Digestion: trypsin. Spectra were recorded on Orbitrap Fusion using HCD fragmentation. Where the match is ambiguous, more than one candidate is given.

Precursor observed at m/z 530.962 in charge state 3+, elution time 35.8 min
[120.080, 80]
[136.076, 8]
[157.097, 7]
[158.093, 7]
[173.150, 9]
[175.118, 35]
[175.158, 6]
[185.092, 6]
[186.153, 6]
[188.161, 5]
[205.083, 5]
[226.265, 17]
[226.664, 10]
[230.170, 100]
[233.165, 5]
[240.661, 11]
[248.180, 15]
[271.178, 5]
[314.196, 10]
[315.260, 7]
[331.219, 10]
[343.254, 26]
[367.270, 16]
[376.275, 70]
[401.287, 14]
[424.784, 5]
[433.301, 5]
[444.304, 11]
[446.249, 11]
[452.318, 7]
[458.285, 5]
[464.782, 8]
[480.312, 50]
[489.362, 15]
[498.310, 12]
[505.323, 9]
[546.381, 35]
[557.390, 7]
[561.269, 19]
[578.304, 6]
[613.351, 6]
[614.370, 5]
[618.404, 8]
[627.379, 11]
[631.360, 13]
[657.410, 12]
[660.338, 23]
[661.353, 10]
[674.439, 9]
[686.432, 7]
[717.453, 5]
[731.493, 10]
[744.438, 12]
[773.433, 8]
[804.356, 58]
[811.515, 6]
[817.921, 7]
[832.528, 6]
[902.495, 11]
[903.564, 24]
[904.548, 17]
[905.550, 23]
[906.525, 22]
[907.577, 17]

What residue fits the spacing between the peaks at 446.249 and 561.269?
The match is aspartate (D): gap 115.020, residue mass 115.027.

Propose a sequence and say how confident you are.
(+229.16)-SEDQDLQGLK(+229.16) - 99%

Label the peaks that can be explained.
376.28 -> y1 +K(+229.16), 489.36 -> y2 +L, 546.38 -> y3 +G, 674.44 -> y4 +Q, 446.25 -> b2 +(+229.16)-SE, 561.27 -> b3 +D, 804.36 -> b5 +QD, 657.41 -> y4-NH3, 230.17 -> whole tag

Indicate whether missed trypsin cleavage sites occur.
No.

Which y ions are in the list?
y1, y2, y3 and y4.

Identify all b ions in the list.
b2, b3 and b5.

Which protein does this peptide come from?
Methyl-CpG-binding protein 2 (MECP2, P51608), residues 13 to 22.